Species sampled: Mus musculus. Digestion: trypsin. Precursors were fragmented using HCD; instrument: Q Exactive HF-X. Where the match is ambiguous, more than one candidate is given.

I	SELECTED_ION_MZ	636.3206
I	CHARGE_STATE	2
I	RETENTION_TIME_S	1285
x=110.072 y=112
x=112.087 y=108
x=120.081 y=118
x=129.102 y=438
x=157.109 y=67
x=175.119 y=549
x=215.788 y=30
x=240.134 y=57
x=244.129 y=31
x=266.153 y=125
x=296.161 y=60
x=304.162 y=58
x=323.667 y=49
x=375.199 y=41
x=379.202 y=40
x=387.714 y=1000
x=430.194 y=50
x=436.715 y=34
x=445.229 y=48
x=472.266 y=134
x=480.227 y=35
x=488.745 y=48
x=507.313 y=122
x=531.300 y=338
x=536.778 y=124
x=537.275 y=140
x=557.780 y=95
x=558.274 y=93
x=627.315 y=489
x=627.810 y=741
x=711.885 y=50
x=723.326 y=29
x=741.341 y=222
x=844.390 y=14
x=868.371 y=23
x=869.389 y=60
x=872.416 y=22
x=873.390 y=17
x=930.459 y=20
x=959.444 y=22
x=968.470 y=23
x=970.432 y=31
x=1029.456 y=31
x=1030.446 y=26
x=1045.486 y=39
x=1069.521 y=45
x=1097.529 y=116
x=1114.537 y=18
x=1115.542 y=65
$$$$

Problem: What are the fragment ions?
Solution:
ion	m/z
y1 +R	175.119
y2 +E	304.162
y4 +AR	531.300
y5++ +D	323.667
y6++ +K	387.714
y7++ +D	445.229
y8++ +S	488.745
b3 +(pyro)-QIA	296.161
b7	741.341
b10 +ARE	1097.529
y1-H2O	157.109
y6-NH3++	379.202
y7-NH3	872.416
y7-NH3++	436.715
y8-NH3++	480.227
b7-H2O	723.326
prec-H2O++	627.315
prec-NH3++	627.810
DK internal	244.129
DKDA internal	430.194
imm(R-NH3)	112.087

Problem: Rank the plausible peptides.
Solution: (pyro)-QIASDKDARER
Match confidence: almost certain